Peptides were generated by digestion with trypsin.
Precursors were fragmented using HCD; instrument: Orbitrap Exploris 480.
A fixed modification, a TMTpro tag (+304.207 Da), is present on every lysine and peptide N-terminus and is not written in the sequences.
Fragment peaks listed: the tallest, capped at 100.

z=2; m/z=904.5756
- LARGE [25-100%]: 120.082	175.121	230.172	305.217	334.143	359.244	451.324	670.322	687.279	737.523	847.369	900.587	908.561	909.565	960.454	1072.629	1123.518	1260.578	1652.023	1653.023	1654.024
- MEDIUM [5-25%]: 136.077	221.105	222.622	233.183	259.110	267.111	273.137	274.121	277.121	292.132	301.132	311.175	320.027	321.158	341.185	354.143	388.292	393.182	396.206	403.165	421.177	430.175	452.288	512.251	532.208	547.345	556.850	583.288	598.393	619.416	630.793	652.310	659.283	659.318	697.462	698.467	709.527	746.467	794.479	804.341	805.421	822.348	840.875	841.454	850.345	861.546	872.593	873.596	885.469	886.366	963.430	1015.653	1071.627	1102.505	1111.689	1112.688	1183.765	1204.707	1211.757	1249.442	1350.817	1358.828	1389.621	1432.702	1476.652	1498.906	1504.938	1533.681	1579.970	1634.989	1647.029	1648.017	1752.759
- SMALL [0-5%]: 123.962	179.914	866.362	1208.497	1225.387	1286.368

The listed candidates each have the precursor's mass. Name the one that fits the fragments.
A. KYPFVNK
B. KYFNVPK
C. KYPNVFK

C, that is, KYPNVFK.

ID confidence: 99%
Fragment matches: {"y1": 451.324, "y2": 598.393, "y3": 697.462, "y5": 908.561, "y6": 1071.627, "b1": 737.523, "b2": 900.587, "b4": 1111.689, "y4-NH3": 794.479, "b4-H2O++": 547.345, "a1": 709.527, "a2": 872.593, "Imm-F": 120.082, "Imm-Y": 136.077, "intact tag": 305.217, "b4 iso1": 1112.688}